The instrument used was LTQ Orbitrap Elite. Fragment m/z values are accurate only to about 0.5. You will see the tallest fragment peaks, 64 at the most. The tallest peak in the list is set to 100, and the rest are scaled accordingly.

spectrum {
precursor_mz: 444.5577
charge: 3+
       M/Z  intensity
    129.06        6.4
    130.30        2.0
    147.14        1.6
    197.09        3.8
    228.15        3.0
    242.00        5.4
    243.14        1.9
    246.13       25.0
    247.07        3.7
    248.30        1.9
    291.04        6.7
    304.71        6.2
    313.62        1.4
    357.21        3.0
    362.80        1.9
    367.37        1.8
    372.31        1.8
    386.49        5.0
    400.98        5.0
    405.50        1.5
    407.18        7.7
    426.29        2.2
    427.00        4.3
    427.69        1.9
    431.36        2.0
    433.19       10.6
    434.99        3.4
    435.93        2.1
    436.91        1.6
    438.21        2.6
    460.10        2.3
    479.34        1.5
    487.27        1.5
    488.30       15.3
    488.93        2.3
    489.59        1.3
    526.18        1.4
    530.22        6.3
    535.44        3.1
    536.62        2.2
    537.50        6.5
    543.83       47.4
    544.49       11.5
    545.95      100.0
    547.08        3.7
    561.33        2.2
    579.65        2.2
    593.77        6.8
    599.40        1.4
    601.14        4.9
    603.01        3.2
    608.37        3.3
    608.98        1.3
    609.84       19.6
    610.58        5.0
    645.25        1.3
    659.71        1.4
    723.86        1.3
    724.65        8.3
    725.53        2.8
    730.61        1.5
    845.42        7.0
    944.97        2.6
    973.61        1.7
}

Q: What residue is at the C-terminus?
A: Lysine, symbol K.

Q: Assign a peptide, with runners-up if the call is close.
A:
  IKY(ph)RAEAC(cam)IK [0.90]

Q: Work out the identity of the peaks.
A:
246.13,y4²⁺
545.95,y8²⁺
609.84,y9²⁺
129.06,y1-H2O

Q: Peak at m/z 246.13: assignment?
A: The signal at m/z 246.13 corresponds to y4²⁺, namely the last 4 residues (ACIK), charge 2+.

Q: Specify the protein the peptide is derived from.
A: Unconventional myosin-VI (Myo6, Q64331), residues 810 to 819.

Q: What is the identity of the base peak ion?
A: Ion: y8²⁺. m/z: 545.95. Corresponds to the last 8 residues (YRAEACIK), charge 2+.